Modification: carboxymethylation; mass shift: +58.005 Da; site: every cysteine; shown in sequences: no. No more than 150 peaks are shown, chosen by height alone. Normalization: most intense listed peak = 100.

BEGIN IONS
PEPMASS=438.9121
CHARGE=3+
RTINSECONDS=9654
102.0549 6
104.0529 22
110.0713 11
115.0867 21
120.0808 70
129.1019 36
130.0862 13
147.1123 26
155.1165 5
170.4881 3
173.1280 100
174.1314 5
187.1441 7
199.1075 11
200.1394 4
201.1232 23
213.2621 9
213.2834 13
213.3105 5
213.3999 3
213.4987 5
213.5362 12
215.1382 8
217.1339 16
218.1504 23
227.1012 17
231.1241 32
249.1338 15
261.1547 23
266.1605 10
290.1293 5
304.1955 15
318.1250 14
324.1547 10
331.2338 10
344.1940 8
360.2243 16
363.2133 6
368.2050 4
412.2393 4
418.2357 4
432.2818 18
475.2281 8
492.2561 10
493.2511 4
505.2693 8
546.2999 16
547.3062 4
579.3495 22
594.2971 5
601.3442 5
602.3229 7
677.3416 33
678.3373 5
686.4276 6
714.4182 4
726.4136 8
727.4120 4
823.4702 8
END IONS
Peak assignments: [(120.0808, "imm(F)"), (129.1019, "y1-H2O"), (147.1123, "y1"), (201.1232, "y2-NH3"), (218.1504, "y2"), (579.3495, "y5"), (432.2818, "y4"), (249.1338, "b2-NH3"), (130.0862, "y1-NH3"), (110.0713, "imm(H)"), (331.2338, "y3"), (324.1547, "PEP internal"), (266.1605, "b2"), (492.2561, "b4"), (726.4136, "y6"), (475.2281, "b4-NH3"), (823.4702, "y7"), (102.0549, "imm(E)"), (363.2133, "b3"), (200.1394, "y2-H2O"), (412.2393, "y7²⁺"), (727.4120, "y6 13C")]
Proposed peptide: KHPEPFFTLAK, 99%
Formula: C64H95N15O15
Explained intensity: 42%
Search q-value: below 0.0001
Protein match: NAD-dependent protein deacetylase (SIRT2, U3F1Y5)

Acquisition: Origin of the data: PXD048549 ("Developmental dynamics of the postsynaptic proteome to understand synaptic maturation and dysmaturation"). Species listed for the study: Callithrix jacchus and Mus musculus. Sample details: health: normal; time: adult; extract: postsynaptic density fraction. Digestion was done with trypsin. Spectra were acquired by HCD fragmentation; the instrument was Q Exactive HF-X.